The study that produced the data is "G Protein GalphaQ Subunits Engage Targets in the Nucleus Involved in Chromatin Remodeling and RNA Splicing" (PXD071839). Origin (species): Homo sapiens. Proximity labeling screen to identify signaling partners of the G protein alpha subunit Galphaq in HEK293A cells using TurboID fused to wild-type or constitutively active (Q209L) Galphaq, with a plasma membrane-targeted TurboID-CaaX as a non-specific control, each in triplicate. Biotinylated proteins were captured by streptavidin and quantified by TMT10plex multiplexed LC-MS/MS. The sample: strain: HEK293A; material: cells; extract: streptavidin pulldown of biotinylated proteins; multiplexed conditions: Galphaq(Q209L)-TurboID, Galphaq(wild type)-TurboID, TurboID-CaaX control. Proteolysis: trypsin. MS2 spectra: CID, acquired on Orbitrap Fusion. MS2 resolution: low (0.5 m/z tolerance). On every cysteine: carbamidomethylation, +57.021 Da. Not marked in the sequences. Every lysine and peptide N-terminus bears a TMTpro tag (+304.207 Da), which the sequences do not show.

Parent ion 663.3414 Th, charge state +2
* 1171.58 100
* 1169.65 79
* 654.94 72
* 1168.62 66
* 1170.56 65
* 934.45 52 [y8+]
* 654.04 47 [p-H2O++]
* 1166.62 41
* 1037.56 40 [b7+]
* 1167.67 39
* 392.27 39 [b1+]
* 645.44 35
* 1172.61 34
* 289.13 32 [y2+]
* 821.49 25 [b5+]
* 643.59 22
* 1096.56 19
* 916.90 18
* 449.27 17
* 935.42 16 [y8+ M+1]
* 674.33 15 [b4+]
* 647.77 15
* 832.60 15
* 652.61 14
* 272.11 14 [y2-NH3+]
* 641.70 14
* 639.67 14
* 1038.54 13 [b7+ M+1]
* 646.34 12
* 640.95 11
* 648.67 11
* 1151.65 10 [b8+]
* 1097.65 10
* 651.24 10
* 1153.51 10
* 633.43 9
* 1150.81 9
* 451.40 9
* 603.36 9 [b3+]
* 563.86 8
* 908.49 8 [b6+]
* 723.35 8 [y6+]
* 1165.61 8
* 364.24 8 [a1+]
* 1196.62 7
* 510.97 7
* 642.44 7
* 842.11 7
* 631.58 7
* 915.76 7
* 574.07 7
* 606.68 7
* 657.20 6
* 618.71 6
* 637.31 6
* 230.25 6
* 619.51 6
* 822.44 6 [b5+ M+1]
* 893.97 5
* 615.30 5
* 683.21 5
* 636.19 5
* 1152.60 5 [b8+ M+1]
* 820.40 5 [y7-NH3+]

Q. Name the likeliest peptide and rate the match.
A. SPNAFSENR
Estimated confidence: 0.99

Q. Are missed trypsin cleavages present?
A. None.

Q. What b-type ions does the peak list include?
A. b1, b3, b4, b5, b6, b7 and b8.